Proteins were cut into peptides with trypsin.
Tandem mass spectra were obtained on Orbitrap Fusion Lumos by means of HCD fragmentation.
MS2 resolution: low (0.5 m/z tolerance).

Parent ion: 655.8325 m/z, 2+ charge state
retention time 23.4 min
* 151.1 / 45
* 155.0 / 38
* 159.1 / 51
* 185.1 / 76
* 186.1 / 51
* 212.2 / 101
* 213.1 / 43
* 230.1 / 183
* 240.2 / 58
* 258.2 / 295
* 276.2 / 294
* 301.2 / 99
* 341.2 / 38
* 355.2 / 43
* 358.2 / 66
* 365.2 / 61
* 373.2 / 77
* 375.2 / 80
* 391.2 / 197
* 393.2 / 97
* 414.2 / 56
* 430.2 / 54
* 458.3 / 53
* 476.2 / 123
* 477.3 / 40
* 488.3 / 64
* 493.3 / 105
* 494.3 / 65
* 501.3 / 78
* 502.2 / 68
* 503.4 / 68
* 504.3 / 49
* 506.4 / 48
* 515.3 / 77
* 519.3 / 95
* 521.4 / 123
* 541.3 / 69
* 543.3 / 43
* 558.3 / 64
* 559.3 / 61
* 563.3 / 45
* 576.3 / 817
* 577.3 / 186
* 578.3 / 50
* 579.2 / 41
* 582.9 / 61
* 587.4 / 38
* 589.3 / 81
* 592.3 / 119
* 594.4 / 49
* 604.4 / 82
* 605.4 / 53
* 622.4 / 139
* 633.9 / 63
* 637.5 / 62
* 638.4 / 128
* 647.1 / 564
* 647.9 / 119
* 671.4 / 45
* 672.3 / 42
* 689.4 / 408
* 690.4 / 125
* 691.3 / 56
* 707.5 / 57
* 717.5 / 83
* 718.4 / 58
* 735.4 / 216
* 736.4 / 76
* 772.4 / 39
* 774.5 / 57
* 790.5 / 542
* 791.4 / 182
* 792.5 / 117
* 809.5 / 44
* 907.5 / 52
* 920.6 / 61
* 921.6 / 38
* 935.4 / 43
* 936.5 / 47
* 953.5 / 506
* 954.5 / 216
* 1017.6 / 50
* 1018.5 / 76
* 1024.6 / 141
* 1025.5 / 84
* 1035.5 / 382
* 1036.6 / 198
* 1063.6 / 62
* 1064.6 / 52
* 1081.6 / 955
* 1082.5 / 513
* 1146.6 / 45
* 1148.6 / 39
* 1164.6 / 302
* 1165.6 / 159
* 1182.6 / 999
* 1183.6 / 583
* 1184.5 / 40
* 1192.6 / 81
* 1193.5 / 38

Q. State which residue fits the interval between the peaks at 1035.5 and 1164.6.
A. The gap is 129.1, which matches glutamate (E), residue mass 129.0.

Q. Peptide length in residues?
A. Number of residues: 12.

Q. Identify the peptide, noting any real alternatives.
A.
- KTGAYTIGQDEK (0.99)

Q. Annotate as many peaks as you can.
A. [(212.2, "b2-H2O"), (230.1, "b2"), (258.2, "y2-H2O"), (276.2, "y2"), (341.2, "b4-NH3"), (358.2, "b4"), (391.2, "y3"), (493.3, "a5"), (501.3, "y4-H2O"), (519.3, "y4"), (521.4, "b5"), (541.3, "y10 2+"), (558.3, "y5-H2O"), (576.3, "y5"), (577.3, "y5 isotope"), (594.4, "a6"), (604.4, "b6-H2O"), (622.4, "b6"), (647.1, "prec-H2O 2+"), (671.4, "y6-H2O"), (689.4, "y6"), (690.4, "y6 isotope"), (707.5, "a7"), (717.5, "b7-H2O"), (735.4, "b7"), (736.4, "b7 isotope"), (772.4, "y7-H2O"), (774.5, "b8-H2O"), (790.5, "y7"), (791.4, "y7 isotope"), (792.5, "b8"), (920.6, "b9"), (921.6, "b9 isotope"), (936.5, "y8-NH3"), (953.5, "y8"), (954.5, "y8 isotope"), (1017.6, "b10-H2O"), (1018.5, "b10-NH3"), (1024.6, "y9"), (1025.5, "y9 isotope"), (1035.5, "b10"), (1036.6, "b10 isotope"), (1063.6, "y10-H2O"), (1081.6, "y10"), (1082.5, "y10 isotope"), (1146.6, "b11-H2O"), (1164.6, "b11"), (1182.6, "y11"), (1183.6, "y11 isotope")]

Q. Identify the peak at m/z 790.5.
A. m/z 790.5 is assigned as y7, that is, the last 7 residues (TIGQDEK), charge 1+.

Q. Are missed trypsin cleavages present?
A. The sequence shows 1: after K1.

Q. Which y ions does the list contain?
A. y2, y3, y4, y5, y6, y7, y8, y9, y10 and y11.

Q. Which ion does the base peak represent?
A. The signal at m/z 1182.6 is annotated y11: the last 11 residues (TGAYTIGQDEK), charge 1+.